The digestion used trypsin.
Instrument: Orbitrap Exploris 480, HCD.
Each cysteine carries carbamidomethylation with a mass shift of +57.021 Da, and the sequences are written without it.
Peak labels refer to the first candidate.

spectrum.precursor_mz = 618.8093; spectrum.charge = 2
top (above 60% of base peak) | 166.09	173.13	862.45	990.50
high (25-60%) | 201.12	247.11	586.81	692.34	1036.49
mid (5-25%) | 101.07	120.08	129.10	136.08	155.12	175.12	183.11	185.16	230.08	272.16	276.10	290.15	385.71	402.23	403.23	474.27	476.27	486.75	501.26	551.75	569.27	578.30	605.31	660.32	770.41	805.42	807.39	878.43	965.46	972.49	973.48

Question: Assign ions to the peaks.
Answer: 175.12: y1, 290.15: y2, 403.23: y3, 474.27: y4, 605.31: y5, 692.34: y6, 805.42: y7, 862.45: y8, 990.50: y9, 569.27: y10^2+, 247.11: b2, 972.49: y9-H2O, 973.48: y9-NH3, 486.75: y9-H2O^2+, 183.11: b2-CH4SO, 586.81: prec-CH4SO^2+, 173.13: internal LS-CO, 201.12: internal LS, 276.10: internal M[+15.9949]Q, 101.07: immonium Q

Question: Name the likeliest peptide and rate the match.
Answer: VM[+15.9949]QGLSMAIDR
Confidence: almost certain, 99%

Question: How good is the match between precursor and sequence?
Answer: That is an error of +3.1 ppm, since the calculated m/z is 618.8074.

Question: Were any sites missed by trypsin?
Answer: It has none.

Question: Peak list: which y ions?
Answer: y1, y2, y3, y4, y5, y6, y7, y8, y9 and y10.